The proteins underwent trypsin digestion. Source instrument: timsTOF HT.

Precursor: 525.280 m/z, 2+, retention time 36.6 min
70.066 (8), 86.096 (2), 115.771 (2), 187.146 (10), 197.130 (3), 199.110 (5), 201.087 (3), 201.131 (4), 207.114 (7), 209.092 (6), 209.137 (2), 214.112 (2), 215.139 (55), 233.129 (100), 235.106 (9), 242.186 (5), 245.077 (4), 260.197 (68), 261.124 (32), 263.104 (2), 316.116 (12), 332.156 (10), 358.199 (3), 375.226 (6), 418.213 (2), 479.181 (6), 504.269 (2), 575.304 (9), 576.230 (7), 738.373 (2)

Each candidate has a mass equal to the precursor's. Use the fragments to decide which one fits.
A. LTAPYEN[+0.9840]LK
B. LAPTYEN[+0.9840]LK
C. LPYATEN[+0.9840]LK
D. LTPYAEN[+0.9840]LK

Candidate D. The number of matched b and y ions is 5 for A, 3 for B, 3 for C and 7 for D.

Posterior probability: 99%
Peak annotations: [(70.066, "Imm-P"), (86.096, "Imm-L/I"), (187.146, "a2"), (197.130, "b2-H2O"), (199.110, "internal TP"), (201.087, "internal AE"), (207.114, "internal YA-CO"), (215.139, "b2"), (233.129, "internal PY-CO"), (235.106, "internal YA"), (242.186, "y2-H2O"), (245.077, "internal EN[+0.9840]"), (260.197, "y2"), (261.124, "internal PY"), (316.116, "internal AEN[+0.9840]"), (358.199, "y3-NH3"), (375.226, "y3"), (418.213, "y7 2+"), (479.181, "internal YAEN[+0.9840]"), (504.269, "y4"), (575.304, "y5"), (576.230, "internal PYAEN[+0.9840]"), (738.373, "y6")]